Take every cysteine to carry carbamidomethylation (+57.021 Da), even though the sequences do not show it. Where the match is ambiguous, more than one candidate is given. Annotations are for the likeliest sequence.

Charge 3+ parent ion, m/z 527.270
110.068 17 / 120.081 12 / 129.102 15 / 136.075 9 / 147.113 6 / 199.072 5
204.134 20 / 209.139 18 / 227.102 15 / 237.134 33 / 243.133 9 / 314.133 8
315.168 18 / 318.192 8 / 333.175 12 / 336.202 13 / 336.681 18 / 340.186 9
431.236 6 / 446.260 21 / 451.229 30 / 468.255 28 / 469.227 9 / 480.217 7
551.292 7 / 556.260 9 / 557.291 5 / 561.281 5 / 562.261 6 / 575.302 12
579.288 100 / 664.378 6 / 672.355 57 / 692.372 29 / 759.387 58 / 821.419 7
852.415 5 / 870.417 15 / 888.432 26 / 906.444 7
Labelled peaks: y1-H2O 129.102 | y1 147.113 | y2 204.134 | a2 209.139 | int PE 227.102 | b2 237.134 | int LE 243.133 | int ESP 314.133 | y3-H2O 315.168 | b3-H2O 318.192 | y3 333.175 | b3 336.202 | y6++ 336.681 | int PEL 340.186 | y4 446.260 | b4 451.229 | int PELE 469.227 | a5 551.292 | y5-H2O 557.291 | b5-H2O 561.281 | b5-NH3 562.261 | y5 575.302 | b5 579.288 | a6 664.378 | y6 672.355 | b6 692.372 | y7 759.387 | b7 821.419 | y8-H2O 870.417 | y8 888.432
First choice: HVVDQLESPELEGK, 0.99
Modifications: none
Formula: C68H110N18O25
Monoisotopic mass: 1578.7890 Da
Share of listed intensity explained: 85%
Bond coverage: 12 of 13
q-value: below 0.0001
Precursor neutral mass: 1578.788 Da
Residues the ladder does not order: H1-V2

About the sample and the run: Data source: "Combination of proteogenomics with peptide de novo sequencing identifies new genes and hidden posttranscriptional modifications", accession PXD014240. The sample was sourced from Sordaria macrospora. Sample conditions: strain: R19027 (wild type); genotype: wild type; genome: PRJNA391581; material: mycelium; time: 7 days; medium: BMM liquid medium; method: trypsin digestion, pH 8. Cleavage enzyme: trypsin.